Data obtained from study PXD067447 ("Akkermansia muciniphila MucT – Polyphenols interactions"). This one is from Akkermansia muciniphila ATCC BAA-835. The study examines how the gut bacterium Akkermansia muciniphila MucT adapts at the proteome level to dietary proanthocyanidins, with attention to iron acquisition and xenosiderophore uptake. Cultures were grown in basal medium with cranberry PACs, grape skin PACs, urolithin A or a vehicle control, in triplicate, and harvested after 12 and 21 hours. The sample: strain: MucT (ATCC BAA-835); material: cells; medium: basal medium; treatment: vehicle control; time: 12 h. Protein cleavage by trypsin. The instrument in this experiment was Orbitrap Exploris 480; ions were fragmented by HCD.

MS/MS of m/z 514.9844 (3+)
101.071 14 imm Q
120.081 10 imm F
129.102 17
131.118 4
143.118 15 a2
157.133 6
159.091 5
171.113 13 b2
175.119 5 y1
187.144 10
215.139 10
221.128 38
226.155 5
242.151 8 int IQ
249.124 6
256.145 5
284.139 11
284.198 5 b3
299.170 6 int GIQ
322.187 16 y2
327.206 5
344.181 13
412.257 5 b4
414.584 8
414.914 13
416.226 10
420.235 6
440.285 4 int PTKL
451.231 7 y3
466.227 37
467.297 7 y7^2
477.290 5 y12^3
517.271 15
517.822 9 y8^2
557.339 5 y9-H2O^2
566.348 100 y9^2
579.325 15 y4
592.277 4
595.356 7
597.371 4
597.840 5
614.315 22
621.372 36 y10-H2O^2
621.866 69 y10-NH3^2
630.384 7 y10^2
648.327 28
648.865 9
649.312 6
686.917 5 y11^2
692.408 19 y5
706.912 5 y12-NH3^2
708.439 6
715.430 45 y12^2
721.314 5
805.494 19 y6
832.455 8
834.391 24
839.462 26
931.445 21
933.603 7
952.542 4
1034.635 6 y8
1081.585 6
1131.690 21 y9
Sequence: LGIQPTKLLKEFR, 99%
Elemental formula: C72H123N19O18; Monoisotopic mass: 1541.9293 Da; Mass error: +1.3 ppm; Share of listed intensity explained: 54%; Bond coverage: 12 of 12; Order not shown by the fragments: none
Likely co-fragmented peptide: TFTLELPKPPSGEK [z=3] - b2 249.12, y6 614.32, y8 839.46, y9 952.54, y10 1081.59